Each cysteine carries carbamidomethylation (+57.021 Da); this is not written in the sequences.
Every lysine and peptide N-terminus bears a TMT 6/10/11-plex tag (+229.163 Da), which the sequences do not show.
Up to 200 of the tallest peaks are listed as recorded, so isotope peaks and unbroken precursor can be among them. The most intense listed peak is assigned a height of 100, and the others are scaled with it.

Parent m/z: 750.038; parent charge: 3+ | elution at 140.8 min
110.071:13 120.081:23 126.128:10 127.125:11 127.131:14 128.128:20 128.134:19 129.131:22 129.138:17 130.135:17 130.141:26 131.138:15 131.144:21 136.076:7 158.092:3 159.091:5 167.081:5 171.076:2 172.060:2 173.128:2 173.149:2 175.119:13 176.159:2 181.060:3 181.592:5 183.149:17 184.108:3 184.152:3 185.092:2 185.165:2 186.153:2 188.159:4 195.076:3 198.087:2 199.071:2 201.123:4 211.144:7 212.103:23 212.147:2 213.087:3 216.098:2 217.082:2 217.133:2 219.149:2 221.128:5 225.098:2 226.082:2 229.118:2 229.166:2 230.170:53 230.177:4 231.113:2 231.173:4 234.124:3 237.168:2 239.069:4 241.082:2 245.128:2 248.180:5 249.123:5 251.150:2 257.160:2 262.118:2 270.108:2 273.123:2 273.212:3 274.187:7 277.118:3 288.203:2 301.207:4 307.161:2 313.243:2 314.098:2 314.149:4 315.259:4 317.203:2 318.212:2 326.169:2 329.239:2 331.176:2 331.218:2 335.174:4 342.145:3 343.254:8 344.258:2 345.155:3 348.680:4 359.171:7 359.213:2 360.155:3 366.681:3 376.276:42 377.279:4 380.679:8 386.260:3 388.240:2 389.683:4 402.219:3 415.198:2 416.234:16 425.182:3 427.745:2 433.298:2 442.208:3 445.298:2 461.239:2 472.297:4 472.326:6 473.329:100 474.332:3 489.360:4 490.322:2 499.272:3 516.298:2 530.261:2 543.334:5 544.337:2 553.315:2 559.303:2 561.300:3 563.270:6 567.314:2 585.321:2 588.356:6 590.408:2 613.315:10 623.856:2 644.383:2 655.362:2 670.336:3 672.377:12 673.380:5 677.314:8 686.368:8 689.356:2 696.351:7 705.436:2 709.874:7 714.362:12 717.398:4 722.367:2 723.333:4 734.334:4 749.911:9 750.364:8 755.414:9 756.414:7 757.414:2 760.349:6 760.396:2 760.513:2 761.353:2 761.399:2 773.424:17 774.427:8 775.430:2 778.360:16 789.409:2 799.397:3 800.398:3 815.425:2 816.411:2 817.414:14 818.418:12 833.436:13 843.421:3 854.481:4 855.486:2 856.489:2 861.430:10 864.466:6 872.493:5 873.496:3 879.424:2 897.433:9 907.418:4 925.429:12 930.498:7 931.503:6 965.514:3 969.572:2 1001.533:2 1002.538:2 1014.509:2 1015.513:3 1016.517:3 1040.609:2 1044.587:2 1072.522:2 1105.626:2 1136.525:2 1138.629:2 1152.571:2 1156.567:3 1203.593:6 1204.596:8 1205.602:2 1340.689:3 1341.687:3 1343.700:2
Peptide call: ADM(ox)NTFPNFTFEDPK
Match probability: 99%
Also possible: none found
Share of listed intensity explained: 50% | Bond coverage: 13 of 14 | Organism: Sus scrofa | Precursor neutral mass: 2247.092 Da
Marked peaks:
120.081,immonium F
126.128,tag reporter
127.125,tag reporter
127.131,tag reporter
128.128,tag reporter
128.134,tag reporter
129.131,tag reporter
129.138,tag reporter
130.135,tag reporter
130.141,tag reporter
131.138,tag reporter
131.144,tag reporter
230.170,cleaved tag
231.173,cleaved tag M+1
237.168,y2^2
273.212,a1
301.207,b1
359.171,internal FPN
376.276,y1
377.279,y1 M+1
388.240,a2
416.234,b2
473.329,y2
474.332,y2 M+1
499.272,b3-CH4SO
563.270,b3
588.356,y3
613.315,b4-CH4SO
677.314,b4
714.362,b5-CH4SO
717.398,y4
750.364,a5
760.349,b5-H2O
761.353,b5-H2O M+1
778.360,b5
843.421,y12^2
861.430,b6-CH4SO
864.466,y5
897.433,a6
907.418,b6-H2O
925.429,b6
965.514,y6
1072.522,b8-CH4SO
1136.525,b8
Probable co-eluting peptide: IEAETVESDILGAQGTEVR, 3+, precursor 749.40. Ions: y1 175.119, y2 274.187, b2 472.297, b3 543.334, y5 561.300, b4 672.377, y6 689.356, y7 760.396, b5 773.424, y8 817.414, b6 872.493, y9 930.498, b7 1001.533, b9 1203.593

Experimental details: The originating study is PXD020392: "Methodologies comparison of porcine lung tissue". This one is from Sus scrofa domesticus. Sample conditions: material: lung tissue; tmt mix: control and hydrogen sulfide inhalation lung samples; fraction: fraction 4. Digestion of the proteins employed trypsin. Instrument: Orbitrap Fusion Lumos; fragmentation: HCD.